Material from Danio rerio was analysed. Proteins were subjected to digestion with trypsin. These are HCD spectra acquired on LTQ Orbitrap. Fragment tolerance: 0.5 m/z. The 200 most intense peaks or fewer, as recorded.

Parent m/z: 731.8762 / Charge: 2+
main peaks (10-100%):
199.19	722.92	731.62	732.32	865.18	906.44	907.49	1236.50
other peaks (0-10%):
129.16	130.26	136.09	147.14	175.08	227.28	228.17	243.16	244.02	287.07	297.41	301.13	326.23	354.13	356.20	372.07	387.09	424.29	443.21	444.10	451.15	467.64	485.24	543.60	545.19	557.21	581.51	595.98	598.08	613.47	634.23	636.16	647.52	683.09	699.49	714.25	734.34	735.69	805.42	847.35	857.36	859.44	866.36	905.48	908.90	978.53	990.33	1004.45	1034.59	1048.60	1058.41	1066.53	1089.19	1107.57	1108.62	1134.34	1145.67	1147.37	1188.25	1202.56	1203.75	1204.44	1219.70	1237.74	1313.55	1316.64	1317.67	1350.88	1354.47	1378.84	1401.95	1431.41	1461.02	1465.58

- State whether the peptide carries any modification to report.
  No, none.

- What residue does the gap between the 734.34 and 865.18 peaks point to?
  A residue mass of 131.04, that of methionine (M), matches the observed gap of 130.84.

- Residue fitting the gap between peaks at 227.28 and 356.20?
  The spacing of 128.92 matches glutamate (E), whose residue mass is 129.04.

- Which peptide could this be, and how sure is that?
  LLEEIMSEKENK
Estimated confidence: 99%

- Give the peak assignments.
  y1 = 147.14, y5 = 647.52, y6 = 734.34, y7 = 865.18, y8 = 978.53, y9 = 1107.57, y10 = 1236.50, b2 = 227.28, b3 = 356.20, b4 = 485.24, b5 = 598.08, b10 = 1202.56, b11 = 1316.64, y1-H2O = 129.16, y2-H2O = 243.16, y7-H2O = 847.35, a2 = 199.19, precursor-H2O^2 = 722.92, y7 isotope = 866.36, b10 isotope = 1203.75